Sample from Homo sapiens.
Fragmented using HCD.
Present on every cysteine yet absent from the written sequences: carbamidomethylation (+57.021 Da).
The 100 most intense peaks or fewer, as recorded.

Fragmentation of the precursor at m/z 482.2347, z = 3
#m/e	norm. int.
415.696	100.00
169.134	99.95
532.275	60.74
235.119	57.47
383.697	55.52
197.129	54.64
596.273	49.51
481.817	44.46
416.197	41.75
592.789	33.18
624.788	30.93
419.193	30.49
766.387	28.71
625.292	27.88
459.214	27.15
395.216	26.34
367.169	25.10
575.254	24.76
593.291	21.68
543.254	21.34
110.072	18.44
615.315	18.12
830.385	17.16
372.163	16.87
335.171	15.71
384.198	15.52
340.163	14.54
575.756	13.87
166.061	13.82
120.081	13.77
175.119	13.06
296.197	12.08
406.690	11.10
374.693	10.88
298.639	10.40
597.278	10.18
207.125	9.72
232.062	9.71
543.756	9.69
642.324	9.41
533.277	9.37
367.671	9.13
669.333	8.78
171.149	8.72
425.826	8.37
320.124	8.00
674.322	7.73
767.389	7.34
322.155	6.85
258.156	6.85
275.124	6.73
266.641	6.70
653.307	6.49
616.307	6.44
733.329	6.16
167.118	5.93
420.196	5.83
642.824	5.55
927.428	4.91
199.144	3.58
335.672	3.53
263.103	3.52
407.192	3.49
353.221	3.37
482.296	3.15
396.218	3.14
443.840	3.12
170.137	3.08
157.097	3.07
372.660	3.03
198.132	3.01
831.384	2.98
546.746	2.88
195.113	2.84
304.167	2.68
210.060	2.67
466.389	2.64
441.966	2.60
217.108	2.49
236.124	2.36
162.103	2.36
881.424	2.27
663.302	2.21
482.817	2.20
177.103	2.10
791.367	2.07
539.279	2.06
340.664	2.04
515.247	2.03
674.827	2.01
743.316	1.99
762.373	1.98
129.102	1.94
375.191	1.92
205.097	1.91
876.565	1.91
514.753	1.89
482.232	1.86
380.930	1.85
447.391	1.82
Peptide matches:
* PVVGFDPHHHM[Oxidation]R	very high, 99%
PTMs: oxidation on M11
Calculated mass: 1443.6830 Da
Precursor mass error: -0.5 ppm
Intensity explained: 84%
From protein: Transducin-like enhancer protein 4 (TLE4, Q04727)
Position in protein: 420-431
Stretches of unproven order: F5-D6
Labelled peaks:
* 415.696 = y6++
* 169.134 = a2
* 532.275 = y4-CH4SO
* 235.119 = PH internal
* 383.697 = y6-CH4SO++
* 197.129 = b2
* 596.273 = y4
* 416.197 = y6++ iso1
* 592.789 = y10-CH4SO++
* 624.788 = y10++
* 419.193 = VGFD internal
* 766.387 = y6-CH4SO
* 625.292 = y10++ iso1
* 459.214 = y3
* 395.216 = y3-CH4SO
* 367.169 = y5++
* 575.254 = y9++
* 593.291 = y10-CH4SO++ iso1
* 543.254 = y9-CH4SO++
* 110.072 = immonium H
* 615.315 = b6
* 830.385 = y6
* 335.171 = y5-CH4SO++
* 384.198 = y6-CH4SO++ iso1
* 575.756 = y9++ iso1
* 120.081 = immonium F
* 175.119 = y1
* 296.197 = b3
* 298.639 = y4++
* 597.278 = y4 iso1
* 207.125 = PH-CO internal
* 543.756 = y9-CH4SO++ iso1
* 642.324 = y11-CH4SO++
* 533.277 = y4-CH4SO iso1
* 367.671 = y5++ iso1
* 669.333 = y5-CH4SO
* 171.149 = VV-CO internal
* 320.124 = GFD internal
* 674.322 = y11++
* 767.389 = y6-CH4SO iso1
* 322.155 = y2
* 258.156 = y2-CH4SO
* 275.124 = HH internal
* 266.641 = y4-CH4SO++
* 733.329 = y5
* 420.196 = VGFD internal iso1
* 642.824 = y11-CH4SO++ iso1
* 199.144 = VV internal
* 335.672 = y5-CH4SO++ iso1
* 263.103 = FD internal
* 353.221 = b4
* 396.218 = y3-CH4SO iso1
* 170.137 = a2 iso1
* 157.097 = VG internal
* 198.132 = b2 iso1
* 831.384 = y6 iso1
* 546.746 = y8++
* 304.167 = VGF internal
* 236.124 = PH internal iso1
* 177.103 = GF-CO internal
* 674.827 = y11++ iso1
* 129.102 = VG-CO internal
* 205.097 = GF internal